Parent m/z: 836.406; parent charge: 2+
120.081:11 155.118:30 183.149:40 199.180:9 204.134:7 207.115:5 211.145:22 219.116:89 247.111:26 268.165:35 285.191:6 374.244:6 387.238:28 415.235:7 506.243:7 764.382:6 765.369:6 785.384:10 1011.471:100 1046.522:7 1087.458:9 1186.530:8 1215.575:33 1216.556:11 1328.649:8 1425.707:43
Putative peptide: M[+15.9949]VPLGFPESFFAEGK
Est. probability: 90%
Formula: C79H114N16O22S
Theoretical neutral mass: 1670.8014 Da
Bonds covered: 6 of 14
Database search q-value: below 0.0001
Matched peaks: 120.081: Imm-F, 183.149: internal PL-CO, 204.134: y(2), 211.145: internal PL, 219.116: a(2), 247.111: b(2), 268.165: internal PLG, 415.235: internal PLGF, 506.243: y(9)++, 785.384: y(7), 1011.471: y(9), 1215.575: y(11), 1328.649: y(12), 1425.707: y(13)

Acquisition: Taxon: Streptococcus mutans serotype C. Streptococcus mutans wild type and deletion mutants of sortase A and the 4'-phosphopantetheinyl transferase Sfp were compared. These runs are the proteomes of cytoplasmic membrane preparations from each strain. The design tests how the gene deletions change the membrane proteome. Protease for the digest: trypsin. Acquisition was done on Q Exactive HF.